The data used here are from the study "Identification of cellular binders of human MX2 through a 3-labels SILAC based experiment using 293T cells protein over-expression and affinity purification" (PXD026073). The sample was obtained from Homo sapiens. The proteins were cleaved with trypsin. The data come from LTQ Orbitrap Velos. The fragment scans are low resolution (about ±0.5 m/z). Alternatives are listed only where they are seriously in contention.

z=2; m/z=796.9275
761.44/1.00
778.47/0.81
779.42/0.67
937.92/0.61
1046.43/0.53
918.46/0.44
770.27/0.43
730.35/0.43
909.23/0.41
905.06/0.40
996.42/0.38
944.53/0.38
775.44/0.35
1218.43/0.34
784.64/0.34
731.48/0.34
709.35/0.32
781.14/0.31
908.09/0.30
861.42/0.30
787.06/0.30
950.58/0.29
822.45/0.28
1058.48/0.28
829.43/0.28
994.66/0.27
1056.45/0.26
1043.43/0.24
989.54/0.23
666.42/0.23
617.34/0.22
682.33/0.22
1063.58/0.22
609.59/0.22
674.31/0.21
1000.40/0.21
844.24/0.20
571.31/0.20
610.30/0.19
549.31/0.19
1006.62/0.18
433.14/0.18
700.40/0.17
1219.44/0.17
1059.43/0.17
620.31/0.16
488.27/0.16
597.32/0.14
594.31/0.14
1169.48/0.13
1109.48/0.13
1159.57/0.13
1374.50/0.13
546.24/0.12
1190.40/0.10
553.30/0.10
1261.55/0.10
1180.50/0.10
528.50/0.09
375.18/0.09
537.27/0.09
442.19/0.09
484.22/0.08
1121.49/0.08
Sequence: LAVEALSSLDGDLAGR[+6.0201] (high)
Molecular formula: C61[13C]6H115N19O25
Monoisotopic mass: 1591.8513 Da
Precursor error: -6.8 ppm
Bond coverage: 8 of 15
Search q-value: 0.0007
Order taken from the database: L1-E4, D12-R16
Peak labels: 537.27 is y5, 594.31 is y6, 709.35 is y7, 822.45 is y8, 909.23 is y9, 996.42 is y10, 1109.48 is y11, 1180.50 is y12, 484.22 is b5, 597.32 is b6, 1056.45 is b11, 666.42 is b7-H2O